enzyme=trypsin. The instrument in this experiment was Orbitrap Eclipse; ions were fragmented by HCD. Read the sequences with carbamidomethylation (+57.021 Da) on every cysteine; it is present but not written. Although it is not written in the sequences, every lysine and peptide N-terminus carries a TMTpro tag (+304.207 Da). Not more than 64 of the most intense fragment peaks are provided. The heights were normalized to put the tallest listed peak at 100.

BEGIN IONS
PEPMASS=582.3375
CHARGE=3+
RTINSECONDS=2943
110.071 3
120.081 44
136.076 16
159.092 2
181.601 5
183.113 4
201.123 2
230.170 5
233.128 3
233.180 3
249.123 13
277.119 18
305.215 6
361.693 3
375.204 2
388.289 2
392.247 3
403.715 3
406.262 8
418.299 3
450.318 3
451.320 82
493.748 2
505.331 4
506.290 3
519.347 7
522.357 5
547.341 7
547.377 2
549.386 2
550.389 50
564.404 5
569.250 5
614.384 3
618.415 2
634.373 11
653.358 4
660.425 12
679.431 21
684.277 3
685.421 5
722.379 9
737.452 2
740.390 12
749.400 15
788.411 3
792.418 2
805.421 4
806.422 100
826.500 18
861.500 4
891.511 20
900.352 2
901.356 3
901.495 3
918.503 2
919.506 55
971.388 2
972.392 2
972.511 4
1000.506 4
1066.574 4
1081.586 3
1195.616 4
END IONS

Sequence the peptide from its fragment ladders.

The precursor ion (m/z 582.3375, charge 3+) has a neutral mass of 1743.991 Da.

Reading the y ions from the C-terminus, with water plus a proton (19.018) as the start:
y1 451.320: +432.302 = K(+304.21)
y2 550.389: +99.069 = V
y3 679.431: +129.042 = E
y4 826.500: +147.069 = F
From the last y ion up to MH+: 918.50 = an unread stretch

Start at 1.007 (a proton) and follow the b series from the N-terminus:
b1 406.262: +405.255 = T with the terminal +304.21
b2 519.347: +113.085 = L/I
b3 634.373: +115.026 = D
b4 749.400: +115.027 = D
b5 806.422: +57.022 = G
b6 919.506: +113.084 = L/I
b7 1066.574: +147.068 = F
b8 1195.616: +129.042 = E
The last b ion falls 531.37 short of MH+ minus water, which corresponds to a gap that fits K(+304.21) + V (order open)

The peptide comes out as TIDDGIFEVK, calculated mass 1743.990 Da. The steps do not tell L from I, so the letters chosen there are not shown by the ladders.

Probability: 99%
Annotated peaks: 451.320: y1; 550.389: y2; 679.431: y3; 826.500: y4; 406.262: b1; 519.347: b2; 634.373: b3; 749.400: b4; 806.422: b5; 919.506: b6; 1066.574: b7; 1195.616: b8; 788.411: b5-H2O; 901.495: b6-H2O; 891.511: a6; 249.123: internal-FE-CO; 277.119: internal-FE; 120.081: imm(F); 305.215: tag ion